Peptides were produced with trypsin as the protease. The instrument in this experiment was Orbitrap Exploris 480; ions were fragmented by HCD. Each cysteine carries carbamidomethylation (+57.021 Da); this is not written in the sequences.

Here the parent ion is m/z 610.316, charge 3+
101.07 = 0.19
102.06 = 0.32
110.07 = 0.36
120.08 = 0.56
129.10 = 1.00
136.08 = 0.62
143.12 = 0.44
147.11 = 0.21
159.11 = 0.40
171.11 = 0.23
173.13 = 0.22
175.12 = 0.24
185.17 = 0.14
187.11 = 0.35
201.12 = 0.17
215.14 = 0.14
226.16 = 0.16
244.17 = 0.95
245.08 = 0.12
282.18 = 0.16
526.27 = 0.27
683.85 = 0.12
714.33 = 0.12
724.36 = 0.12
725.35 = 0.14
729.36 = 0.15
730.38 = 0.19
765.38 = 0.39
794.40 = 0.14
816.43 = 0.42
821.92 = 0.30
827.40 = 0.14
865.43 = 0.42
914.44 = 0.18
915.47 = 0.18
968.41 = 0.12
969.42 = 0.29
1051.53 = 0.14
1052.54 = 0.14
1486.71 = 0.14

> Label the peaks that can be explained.
147.11 y1 +K
244.17 y2 +P
816.43 y7
683.85 y12²⁺
765.38 y13²⁺ +Y
821.92 y14²⁺ +L
865.43 y15²⁺ +S
187.11 b2 +VS
914.44 b8
1486.71 b13
129.10 y1-H2O
226.16 y2-H2O
282.18 b3-H2O
159.11 a2
173.13 internal SL-CO
201.12 internal SL
101.07 Q immonium
110.07 H immonium
120.08 F immonium
136.08 Y immonium

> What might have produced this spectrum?
  VSLYQDAHVPDNFVPK | near certain, 99%

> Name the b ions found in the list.
b2, b8 and b13.